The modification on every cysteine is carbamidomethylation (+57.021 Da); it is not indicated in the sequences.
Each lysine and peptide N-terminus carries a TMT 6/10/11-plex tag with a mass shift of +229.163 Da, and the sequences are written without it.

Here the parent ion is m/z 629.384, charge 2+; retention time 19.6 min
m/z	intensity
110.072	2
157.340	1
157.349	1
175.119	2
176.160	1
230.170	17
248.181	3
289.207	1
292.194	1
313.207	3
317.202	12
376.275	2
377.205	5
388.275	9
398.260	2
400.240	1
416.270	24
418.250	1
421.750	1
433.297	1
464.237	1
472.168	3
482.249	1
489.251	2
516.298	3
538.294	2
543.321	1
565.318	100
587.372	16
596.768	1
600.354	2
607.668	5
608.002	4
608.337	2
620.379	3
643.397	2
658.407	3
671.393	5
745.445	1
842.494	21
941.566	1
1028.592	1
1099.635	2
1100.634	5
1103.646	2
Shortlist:
- SVPSAPGGK (99%)
Modifications: only the fixed ones
Formula: C50[13C]8H98N12[15N]2O16
Share of listed intensity explained: 43%
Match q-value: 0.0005
Observed mass: 1256.753 Da
Residues the ladder does not order: P6-G7
Identified fragments: whole tag = 230.17 | a1 = 289.21 | b1 = 317.20 | y1 = 376.28 | a2 = 388.28 | b2-H2O = 398.26 | b2 = 416.27 | y7²⁺ = 421.75 | y2 = 433.30 | y4 = 587.37 | b4 = 600.35 | precursor-H2O²⁺ = 620.38 | a5 = 643.40 | y5 = 658.41 | b5 = 671.39 | y6 = 745.45 | y7 = 842.49 | y8 = 941.57

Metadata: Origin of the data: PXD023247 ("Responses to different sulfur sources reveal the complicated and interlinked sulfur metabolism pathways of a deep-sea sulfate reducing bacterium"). Sample species: Oceanidesulfovibrio marinus. Experimental condition: run type: fraction series; strain: CS1; material: cells. The protease used was trypsin. Which instrument and fragmentation? Q Exactive Plus and HCD.